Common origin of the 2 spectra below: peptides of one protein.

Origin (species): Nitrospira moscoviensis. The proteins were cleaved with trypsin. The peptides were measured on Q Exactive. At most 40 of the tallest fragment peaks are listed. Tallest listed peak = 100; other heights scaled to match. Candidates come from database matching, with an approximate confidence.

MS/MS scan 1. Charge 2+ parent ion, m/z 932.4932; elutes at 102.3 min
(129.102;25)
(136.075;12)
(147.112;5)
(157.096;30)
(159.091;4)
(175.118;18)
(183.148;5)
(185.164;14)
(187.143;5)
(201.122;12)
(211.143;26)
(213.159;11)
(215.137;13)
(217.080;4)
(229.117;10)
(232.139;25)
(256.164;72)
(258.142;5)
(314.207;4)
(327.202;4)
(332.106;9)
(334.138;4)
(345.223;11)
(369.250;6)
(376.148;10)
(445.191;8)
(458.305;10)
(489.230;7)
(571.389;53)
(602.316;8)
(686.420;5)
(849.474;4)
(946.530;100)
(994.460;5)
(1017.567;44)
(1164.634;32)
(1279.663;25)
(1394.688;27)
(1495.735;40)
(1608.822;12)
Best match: GVVLTDDFAPYDLLIGR
Reliability: almost certain
What each peak is: y1 (175.118), y2 (232.139), y3 (345.223), y4 (458.305), y5 (571.389), y6 (686.420), y7 (849.474), y8 (946.530), y9 (1017.567), y10 (1164.634), y11 (1279.663), y12 (1394.688), y13 (1495.735), y14 (1608.822), b2 (157.096), b3 (256.164), b4 (369.250), a2 (129.102), internal VL-CO (185.164), internal LT-CO (187.143), internal DL-CO (201.122), internal VL (213.159), internal LT (215.137), internal TD (217.080), internal DL (229.117), internal VLT (314.207), internal TDD (332.106), internal DFA (334.138), internal PYD (376.148), internal LTDD (445.191), internal PYDL (489.230), internal PYDLL (602.316), immonium Y (136.075)

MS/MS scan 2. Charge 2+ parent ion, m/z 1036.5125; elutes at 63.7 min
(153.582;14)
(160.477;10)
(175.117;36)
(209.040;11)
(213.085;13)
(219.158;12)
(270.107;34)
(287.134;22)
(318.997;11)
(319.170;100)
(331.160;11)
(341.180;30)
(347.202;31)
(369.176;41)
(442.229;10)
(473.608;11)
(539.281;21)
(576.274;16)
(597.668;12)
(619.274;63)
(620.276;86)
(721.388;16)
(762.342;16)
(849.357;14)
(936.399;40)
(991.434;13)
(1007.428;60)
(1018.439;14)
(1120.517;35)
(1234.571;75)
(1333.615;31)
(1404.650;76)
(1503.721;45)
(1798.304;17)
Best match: LSPDGVVAVNLASSGEGGDTAR
Reliability: almost certain
What each peak is: y1 (175.117), y3 (347.202), y6 (576.274), y8 (762.342), y9 (849.357), y10 (936.399), y11 (1007.428), y12 (1120.517), y13 (1234.571), y14 (1333.615), y15 (1404.650), y16 (1503.721), b8-H2O (721.388), internal PD (213.085), internal PDG (270.107), internal PDGV (369.176), internal PDGVVA (539.281)

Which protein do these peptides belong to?
Polyamine aminopropyltransferase (speE, A0A0K2GJR7).

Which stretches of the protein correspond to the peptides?
LSPDGVVAVNLASSGEGGDTAR (389-410), GVVLTDDFAPYDLLIGR (492-508).

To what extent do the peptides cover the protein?
That is 39 of 516 residues, so 8%.